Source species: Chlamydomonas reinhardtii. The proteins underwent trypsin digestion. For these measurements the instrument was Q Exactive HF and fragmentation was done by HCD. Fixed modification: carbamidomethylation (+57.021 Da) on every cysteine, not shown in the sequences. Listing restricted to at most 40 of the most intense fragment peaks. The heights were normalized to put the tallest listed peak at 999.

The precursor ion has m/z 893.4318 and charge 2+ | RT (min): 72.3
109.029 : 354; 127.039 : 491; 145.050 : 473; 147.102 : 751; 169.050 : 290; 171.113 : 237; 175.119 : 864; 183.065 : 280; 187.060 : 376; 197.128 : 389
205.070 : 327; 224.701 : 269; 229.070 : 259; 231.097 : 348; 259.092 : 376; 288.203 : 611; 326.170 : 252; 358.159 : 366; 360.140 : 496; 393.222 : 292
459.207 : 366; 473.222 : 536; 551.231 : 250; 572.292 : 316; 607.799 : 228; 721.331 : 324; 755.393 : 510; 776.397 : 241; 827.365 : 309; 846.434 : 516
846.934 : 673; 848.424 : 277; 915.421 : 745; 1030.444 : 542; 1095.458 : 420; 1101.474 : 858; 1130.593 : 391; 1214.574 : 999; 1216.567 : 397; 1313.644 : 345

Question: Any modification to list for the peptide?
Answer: Modifications to report: none.

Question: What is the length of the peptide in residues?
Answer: Length: 15 residues.

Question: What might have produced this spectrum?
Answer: ITEEVLADCPHQAFR 0.99

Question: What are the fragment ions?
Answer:
175.12  y1 +R
393.22  y3 +AF
755.39  y6 +PHQ
915.42  y7 +C
1030.44  y8 +D
1101.47  y9 +A
1214.57  y10 +L
607.80  y10++
1313.64  y11 +V
473.22  b4
572.29  b5 +V
197.13  b2-H2O
326.17  b3-H2O
358.16  EEV internal
360.14  TEE internal
459.21  TEEV internal

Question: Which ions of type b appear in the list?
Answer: b4 and b5.